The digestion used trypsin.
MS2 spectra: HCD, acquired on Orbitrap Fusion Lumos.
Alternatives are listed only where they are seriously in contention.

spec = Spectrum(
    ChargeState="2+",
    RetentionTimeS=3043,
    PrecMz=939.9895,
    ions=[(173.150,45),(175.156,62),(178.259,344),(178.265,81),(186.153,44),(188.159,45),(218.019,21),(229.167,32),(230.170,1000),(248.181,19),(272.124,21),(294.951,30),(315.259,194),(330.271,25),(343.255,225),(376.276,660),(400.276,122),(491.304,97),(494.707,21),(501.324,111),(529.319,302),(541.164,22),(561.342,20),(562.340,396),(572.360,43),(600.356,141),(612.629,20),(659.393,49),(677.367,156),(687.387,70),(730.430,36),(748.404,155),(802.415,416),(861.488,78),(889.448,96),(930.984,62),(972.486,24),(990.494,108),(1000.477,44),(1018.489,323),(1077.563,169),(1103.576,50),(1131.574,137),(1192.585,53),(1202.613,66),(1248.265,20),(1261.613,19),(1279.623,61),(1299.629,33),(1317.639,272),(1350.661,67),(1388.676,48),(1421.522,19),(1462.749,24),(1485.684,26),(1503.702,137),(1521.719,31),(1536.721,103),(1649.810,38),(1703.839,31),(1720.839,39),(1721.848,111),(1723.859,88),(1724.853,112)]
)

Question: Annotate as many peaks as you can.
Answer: 376.276 y1 +K(tmt) | 491.304 y2 +D | 562.340 y3 +A | 677.367 y4 +D | 748.404 y5 +A | 861.488 y6 +L | 1077.563 y8 +SE | 1192.585 y9 +D | 1279.623 y10 +S | 1350.661 y11 +A | 1536.721 y13 +GE | 343.255 b1 +(tmt)-L | 400.276 b2 +G | 529.319 b3 +E | 600.356 b4 +A | 687.387 b5 +S | 802.415 b6 +D | 889.448 b7 +S | 1018.489 b8 +E | 1131.574 b9 +L | 1202.613 b10 +A | 1317.639 b11 +D | 1388.676 b12 +A | 1503.702 b13 +D | 1261.613 y10-H2O | 1000.477 b8-H2O | 1299.629 b11-H2O | 1485.684 b13-H2O | 315.259 a1 | 501.324 a3 | 572.360 a4 | 659.393 a5 | 990.494 a8 | 1103.576 a9 | 930.984 precursor-H2O++ | 230.170 whole tag

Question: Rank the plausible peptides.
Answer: (tmt)-LGEASDSELADADK(tmt) [secure]

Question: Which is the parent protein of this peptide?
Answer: Centrosomal protein of 170 kDa (I79_005983, G3H6L8), residues 1162 to 1175; number of other genes with the same peptide: 2.

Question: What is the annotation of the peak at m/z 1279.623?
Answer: m/z 1279.623: y10, the last 10 residues (SDSELADADK), charge 1+.

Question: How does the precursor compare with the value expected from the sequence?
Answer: The mass error is +1.1 ppm, as the calculated m/z is 939.9885.